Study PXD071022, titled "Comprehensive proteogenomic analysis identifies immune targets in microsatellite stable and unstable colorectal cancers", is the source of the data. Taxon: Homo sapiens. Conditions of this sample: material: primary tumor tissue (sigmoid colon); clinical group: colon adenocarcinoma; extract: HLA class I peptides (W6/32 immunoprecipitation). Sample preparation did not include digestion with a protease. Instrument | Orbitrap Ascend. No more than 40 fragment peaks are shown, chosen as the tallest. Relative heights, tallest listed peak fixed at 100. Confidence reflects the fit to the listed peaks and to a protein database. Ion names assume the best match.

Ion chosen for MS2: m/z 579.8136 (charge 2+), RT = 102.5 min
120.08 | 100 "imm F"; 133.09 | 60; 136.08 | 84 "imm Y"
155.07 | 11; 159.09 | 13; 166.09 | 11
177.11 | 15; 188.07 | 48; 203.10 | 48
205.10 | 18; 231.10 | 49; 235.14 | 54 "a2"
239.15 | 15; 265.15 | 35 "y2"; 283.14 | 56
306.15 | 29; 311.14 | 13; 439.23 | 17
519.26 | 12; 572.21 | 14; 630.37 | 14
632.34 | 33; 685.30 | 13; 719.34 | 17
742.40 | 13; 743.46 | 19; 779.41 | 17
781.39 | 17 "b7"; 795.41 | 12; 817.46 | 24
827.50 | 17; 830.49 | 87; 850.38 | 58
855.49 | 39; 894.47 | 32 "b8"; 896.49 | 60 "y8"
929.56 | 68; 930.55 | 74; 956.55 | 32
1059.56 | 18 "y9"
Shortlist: {"VYDGKFAIFV": "90%"}
Modified residues: none
Formula: C58H83N11O14
Cleavages seen: 4 of 9
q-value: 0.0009
Species: Homo sapiens
Likely interfering peptide: TEVSLLRVGW, charge 2, m/z 580.33; its peaks: y1 205.10, b2 231.10, y5 630.37, y6 743.46, y7 830.49, y8 929.56